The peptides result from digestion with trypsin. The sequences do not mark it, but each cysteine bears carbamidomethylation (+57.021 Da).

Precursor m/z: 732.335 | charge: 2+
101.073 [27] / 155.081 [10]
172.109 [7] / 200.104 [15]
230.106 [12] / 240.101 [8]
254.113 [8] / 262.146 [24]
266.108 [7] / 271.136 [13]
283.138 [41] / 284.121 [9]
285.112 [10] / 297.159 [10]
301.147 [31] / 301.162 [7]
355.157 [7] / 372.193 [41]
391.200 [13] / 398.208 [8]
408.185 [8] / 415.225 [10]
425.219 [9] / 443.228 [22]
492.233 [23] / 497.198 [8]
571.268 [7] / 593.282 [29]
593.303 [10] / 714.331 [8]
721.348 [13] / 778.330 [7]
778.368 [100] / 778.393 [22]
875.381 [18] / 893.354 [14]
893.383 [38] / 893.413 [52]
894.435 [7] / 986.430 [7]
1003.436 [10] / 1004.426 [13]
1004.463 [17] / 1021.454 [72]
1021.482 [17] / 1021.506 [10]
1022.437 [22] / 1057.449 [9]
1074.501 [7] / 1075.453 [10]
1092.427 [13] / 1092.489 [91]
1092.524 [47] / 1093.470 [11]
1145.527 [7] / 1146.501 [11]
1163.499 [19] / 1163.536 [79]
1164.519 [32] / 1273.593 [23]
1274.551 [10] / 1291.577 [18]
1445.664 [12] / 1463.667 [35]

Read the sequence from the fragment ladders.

A precursor at m/z 732.335 with charge 2+ means a neutral mass of 1462.655 Da.

y series (read from the C-terminus; start 19.018, water plus a proton):
y2 262.146: +243.128 = a gap that fits D + K, or R + S (order open)
y3 391.200: +129.054 = E
y4 492.233: +101.033 = T
y5 593.282: +101.049 = T
y6 721.348: +128.066 = Q
y7 778.368: +57.020 = G
y8 893.383: +115.015 = D
y9 1021.454: +128.071 = Q
y10 1092.489: +71.035 = A
y11 1163.536: +71.047 = A
y12 1291.577: +128.041 = Q
The whole peptide (MH+) lies 172.09 above the last y ion, matching a gap that fits A + T (order open)

The b series is read from the N-terminus and starts from a proton (1.007):
b ion 301.147: +300.140 = a gap that fits H + Y, or N + W (order open)
b ion 372.193: +71.046 = A
b ion 443.228: +71.035 = A

Partial sequence: <172.09>QAAQDGQTTE<243.128>.

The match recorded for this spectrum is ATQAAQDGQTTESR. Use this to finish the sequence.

Gap 172.09 -> AT (172.085)
Gap 243.128 -> SR (243.133)
The peptide's calculated mass is 1462.665 Da.

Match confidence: near certain
What each peak is:
ion	m/z
b2-H2O	155.08
internal QA-CO	172.11
internal QA	200.10
y2	262.15
b3-H2O	283.14
b3-NH3	284.12
b3	301.15
b4-NH3	355.16
b4	372.19
y3	391.20
b5-H2O	425.22
b5	443.23
y4	492.23
y5	593.28
y6	721.35
y7	778.37
y8-H2O	875.38
y8	893.38
y9-H2O	1003.44
y9-NH3	1004.43
y9	1021.45
y10-H2O	1074.50
y10-NH3	1075.45
y10	1092.49
y11-H2O	1145.53
y11-NH3	1146.50
y11	1163.54
y12-H2O	1273.59
y12-NH3	1274.55
y12	1291.58
p	1463.67